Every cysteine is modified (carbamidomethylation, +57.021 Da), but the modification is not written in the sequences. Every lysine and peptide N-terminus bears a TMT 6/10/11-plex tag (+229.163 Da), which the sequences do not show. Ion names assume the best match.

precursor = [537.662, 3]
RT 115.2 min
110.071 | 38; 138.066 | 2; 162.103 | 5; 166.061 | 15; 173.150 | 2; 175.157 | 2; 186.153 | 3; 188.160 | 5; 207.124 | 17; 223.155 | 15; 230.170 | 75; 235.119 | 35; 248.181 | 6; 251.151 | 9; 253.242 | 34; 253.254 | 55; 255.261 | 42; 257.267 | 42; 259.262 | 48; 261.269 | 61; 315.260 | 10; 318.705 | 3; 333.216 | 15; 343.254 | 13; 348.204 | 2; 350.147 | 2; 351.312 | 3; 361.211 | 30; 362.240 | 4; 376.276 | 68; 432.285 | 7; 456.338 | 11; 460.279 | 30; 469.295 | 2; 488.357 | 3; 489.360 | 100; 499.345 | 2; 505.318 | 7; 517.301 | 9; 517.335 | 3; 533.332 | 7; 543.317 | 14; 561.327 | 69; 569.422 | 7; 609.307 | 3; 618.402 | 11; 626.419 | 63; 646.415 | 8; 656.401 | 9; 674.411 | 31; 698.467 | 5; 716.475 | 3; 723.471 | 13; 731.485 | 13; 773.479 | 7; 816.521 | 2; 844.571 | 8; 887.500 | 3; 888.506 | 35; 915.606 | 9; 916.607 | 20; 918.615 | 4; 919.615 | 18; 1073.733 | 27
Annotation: y1 at 376.276, y2 at 489.360, y3 at 626.419, y4 at 723.471, y4(2+) at 362.240, b1 at 361.211, b2 at 460.279, b3 at 561.327, b4 at 674.411, b5 at 773.479, b6 at 888.506, b3-H2O at 543.317, b4-H2O at 656.401, a1 at 333.216, a2 at 432.285, a3 at 533.332, a4 at 646.415, int. PH-CO at 207.124, int. HL-CO at 223.155, int. PH at 235.119, int. HL at 251.151, int. PHL at 348.204, int. DPH at 350.147, H immonium at 110.071, whole tag at 230.170
ID: MVTIVDPHLK
Match confidence: 99%
Modified residues: only the fixed ones
Chemical formula: C68[13C]8H129N15[15N]2O18S
Share of listed intensity explained: 57%
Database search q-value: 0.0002
Protein match: Neutral alpha-glucosidase AB (MGAL_10B088361, A0A8B6E2Z9)
Organism: Mytilus galloprovincialis
Measured neutral mass: 1609.964 Da

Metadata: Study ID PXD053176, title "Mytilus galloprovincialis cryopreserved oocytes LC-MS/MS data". Species sampled: Mytilus galloprovincialis. Sample details: material: oocytes; multiplexed conditions: seawater control, DMSO 1.5 M, ethylene glycol 1.5 M, each cryoprotectant with flash freezing or monitored slow freezing; fraction: 6. Cleavage enzyme: trypsin. The spectra were recorded on LTQ Orbitrap Elite.